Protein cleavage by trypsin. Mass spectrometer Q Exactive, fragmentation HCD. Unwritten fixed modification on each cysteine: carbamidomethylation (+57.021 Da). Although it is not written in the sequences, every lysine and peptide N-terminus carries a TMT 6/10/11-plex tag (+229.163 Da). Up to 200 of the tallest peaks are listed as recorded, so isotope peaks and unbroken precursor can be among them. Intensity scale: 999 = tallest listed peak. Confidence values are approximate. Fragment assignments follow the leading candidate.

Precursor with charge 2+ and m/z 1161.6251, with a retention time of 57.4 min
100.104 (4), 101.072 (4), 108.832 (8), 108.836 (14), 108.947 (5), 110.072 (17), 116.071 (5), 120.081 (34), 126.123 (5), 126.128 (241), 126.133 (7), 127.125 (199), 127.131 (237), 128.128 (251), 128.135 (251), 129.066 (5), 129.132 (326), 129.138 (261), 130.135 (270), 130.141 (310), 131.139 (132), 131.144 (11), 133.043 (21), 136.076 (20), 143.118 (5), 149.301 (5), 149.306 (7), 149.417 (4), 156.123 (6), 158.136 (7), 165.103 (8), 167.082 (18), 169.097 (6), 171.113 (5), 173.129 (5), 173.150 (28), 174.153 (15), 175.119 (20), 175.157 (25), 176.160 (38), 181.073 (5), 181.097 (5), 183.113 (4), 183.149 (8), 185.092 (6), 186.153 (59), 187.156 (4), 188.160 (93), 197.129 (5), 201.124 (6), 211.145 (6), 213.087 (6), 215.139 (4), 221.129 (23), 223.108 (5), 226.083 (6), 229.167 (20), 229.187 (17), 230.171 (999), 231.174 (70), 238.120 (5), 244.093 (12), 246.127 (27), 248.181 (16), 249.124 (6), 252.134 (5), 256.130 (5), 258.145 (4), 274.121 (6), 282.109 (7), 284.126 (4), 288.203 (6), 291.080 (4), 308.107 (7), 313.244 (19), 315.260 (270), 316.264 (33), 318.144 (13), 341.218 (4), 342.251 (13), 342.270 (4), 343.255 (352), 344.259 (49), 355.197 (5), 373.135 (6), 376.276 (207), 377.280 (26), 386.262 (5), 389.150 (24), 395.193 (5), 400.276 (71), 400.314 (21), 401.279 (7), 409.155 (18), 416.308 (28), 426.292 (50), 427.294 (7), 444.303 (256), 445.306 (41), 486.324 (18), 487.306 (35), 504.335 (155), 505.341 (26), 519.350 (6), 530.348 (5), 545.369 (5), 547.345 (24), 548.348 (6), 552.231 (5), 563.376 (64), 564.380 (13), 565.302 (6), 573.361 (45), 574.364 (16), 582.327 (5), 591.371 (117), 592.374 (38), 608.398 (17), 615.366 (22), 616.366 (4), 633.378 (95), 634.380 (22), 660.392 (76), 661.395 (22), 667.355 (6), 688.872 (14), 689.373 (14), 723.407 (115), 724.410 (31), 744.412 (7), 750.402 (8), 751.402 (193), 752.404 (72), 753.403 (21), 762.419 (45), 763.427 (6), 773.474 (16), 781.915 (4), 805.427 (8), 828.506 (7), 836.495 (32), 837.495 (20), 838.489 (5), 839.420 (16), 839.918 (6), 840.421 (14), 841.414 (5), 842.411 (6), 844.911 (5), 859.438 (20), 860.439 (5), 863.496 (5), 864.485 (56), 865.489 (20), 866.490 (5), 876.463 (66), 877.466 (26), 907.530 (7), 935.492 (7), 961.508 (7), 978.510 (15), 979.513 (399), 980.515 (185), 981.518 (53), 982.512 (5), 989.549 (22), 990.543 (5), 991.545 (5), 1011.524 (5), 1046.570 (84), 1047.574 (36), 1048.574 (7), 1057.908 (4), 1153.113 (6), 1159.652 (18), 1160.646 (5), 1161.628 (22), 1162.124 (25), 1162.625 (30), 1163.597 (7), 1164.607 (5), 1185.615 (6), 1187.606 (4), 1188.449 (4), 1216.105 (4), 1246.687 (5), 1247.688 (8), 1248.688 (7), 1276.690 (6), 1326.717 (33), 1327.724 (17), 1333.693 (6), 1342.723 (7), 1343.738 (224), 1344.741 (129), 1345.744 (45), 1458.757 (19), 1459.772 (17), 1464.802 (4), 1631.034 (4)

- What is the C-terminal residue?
  Lysine (K)

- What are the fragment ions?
  376.276 -> y1 +K, 504.335 -> y2 +Q, 633.378 -> y3 +E, 762.419 -> y4 +E, 876.463 -> y5 +N, 989.549 -> y6 +L, 1046.570 -> y7 +G, 1159.652 -> y8 +L, 1246.687 -> y9 +S, 1343.738 -> y10 +P, 1458.757 -> y11 +D, 343.255 -> b1 +I, 444.303 -> b2 +T, 591.371 -> b3 +F, 751.402 -> b4 +C, 864.485 -> b5 +I, 979.513 -> b6 +D, 1163.597 -> b8 +PS, 1276.690 -> b9 +L, 1333.693 -> b10 +G, 486.324 -> y2-H2O, 487.306 -> y2-NH3, 615.366 -> y3-H2O, 744.412 -> y4-H2O, 859.438 -> y5-NH3, 1326.717 -> y10-NH3, 426.292 -> b2-H2O, 573.361 -> b3-H2O, 961.508 -> b6-H2O, 315.260 -> a1, 416.308 -> a2, 563.376 -> a3, 723.407 -> a4, 836.495 -> a5, 1248.688 -> a9, 1153.113 -> prec-NH3++, 1161.628 -> prec++, 143.118 -> internal LG-CO, 167.082 -> internal PS-H2O, 171.113 -> internal LG, 173.129 -> internal SL-CO, 183.113 -> internal SL-H2O, 185.092 -> internal PS, 201.124 -> internal SL, 213.087 -> internal DP, 221.129 -> internal TF-CO, 226.083 -> internal NE-H2O, 244.093 -> internal NE, 246.127 -> internal CI-CO, 249.124 -> internal TF, 258.145 -> internal SLG, 274.121 -> internal CI, 308.107 -> internal FC, 355.197 -> internal PSLG, 373.135 -> internal NEE, 389.150 -> internal CID, 409.155 -> internal TFC, 582.327 -> internal PSLGLN, 101.072 -> immonium Q, 120.081 -> immonium F, 133.043 -> immonium C(cam), 230.171 -> whole tag, 126.123 -> tag reporter, 126.128 -> tag reporter, 126.133 -> tag reporter, 127.125 -> tag reporter, 127.131 -> tag reporter, 128.128 -> tag reporter, 128.135 -> tag reporter, 129.132 -> tag reporter, 129.138 -> tag reporter, 130.135 -> tag reporter, 130.141 -> tag reporter, 131.139 -> tag reporter, 131.144 -> tag reporter, 231.174 -> whole tag isotope, 316.264 -> a1 isotope, 344.259 -> b1 isotope, 377.280 -> y1 isotope, 427.294 -> b2-H2O isotope, 445.306 -> b2 isotope, 505.341 -> y2 isotope, 564.380 -> a3 isotope, 574.364 -> b3-H2O isotope, 592.374 -> b3 isotope, 616.366 -> y3-H2O isotope, 634.380 -> y3 isotope, 724.410 -> a4 isotope, 752.404 -> b4 isotope, 753.403 -> b4 2nd isotope, 763.427 -> y4 isotope, 837.495 -> a5 isotope, 860.439 -> y5-NH3 isotope, 865.489 -> b5 isotope, 866.490 -> b5 2nd isotope, 877.466 -> y5 isotope, 980.515 -> b6 isotope, 981.518 -> b6 2nd isotope, 1047.574 -> y7 isotope, 1048.574 -> y7 2nd isotope, 1160.646 -> y8 isotope, 1162.124 -> prec++ isotope, 1162.625 -> prec++ 2nd isotope, 1164.607 -> b8 isotope, 1327.724 -> y10-NH3 isotope, 1344.741 -> y10 isotope, 1345.744 -> y10 2nd isotope, 1459.772 -> y11 isotope

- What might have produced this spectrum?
  ITFCIDPSLGLNEEQK
ID confidence: confident, 99%

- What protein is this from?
  Isobutyryl-CoA dehydrogenase, mitochondrial (Acad8, Q9D7B6), residues 29 to 44.